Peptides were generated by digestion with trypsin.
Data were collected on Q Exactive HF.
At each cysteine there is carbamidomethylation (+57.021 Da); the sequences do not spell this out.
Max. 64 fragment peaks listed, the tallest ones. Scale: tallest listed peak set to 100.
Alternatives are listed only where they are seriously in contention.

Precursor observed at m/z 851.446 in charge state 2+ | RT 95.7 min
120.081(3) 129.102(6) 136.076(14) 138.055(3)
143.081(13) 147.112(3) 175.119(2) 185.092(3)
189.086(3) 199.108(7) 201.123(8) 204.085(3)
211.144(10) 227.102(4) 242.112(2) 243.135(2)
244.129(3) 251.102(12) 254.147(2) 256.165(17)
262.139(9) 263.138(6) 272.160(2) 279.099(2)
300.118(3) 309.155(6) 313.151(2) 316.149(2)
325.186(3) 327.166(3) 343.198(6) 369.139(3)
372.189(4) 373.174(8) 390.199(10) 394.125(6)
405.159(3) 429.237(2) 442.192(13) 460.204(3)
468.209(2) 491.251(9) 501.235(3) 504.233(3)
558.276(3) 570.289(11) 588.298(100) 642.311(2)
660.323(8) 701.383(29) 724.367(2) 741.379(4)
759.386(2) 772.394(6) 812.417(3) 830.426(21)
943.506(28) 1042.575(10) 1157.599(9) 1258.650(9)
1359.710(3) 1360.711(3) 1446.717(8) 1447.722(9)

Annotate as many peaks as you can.
* 588.298 = y5
* 701.383 = y6
* 943.506 = y8
* 830.426 = y7
* 256.165 = b3
* 442.192 = internal PTQD
* 143.081 = b2
* 570.289 = y5-H2O
* 211.144 = internal LP
* 390.199 = y3
* 1042.575 = y9
* 1157.599 = y10
* 262.139 = y2
* 1258.650 = y11
* 1447.722 = y13 isotope
* 491.251 = y4
* 1446.717 = y13
* 201.123 = internal LS
* 373.174 = y3-NH3
* 660.323 = b7
* 199.108 = internal PT
* 129.102 = y1-H2O
* 309.155 = internal PTQ-H2O
* 343.198 = b4
* 741.379 = b8-H2O
* 372.189 = y3-H2O
* 147.112 = y1
* 327.166 = internal PTQ
* 812.417 = y7-H2O
* 325.186 = b4-H2O
* 244.129 = y2-H2O
* 1360.711 = y12 isotope
* 189.086 = internal ST
* 405.159 = internal STTD
* 1359.710 = y12
* 429.237 = internal TDVI
* 243.135 = internal IE
* 759.386 = b8
* 316.149 = internal TDV
* 642.311 = b7-H2O
* 254.147 = internal ALS-H2O
* 272.160 = internal ALS

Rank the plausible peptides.
AALSTTDVIELPTQDK 99%

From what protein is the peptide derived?
Protein HHL1, chloroplastic (LOC100306628, C6T081), residues 179 to 194.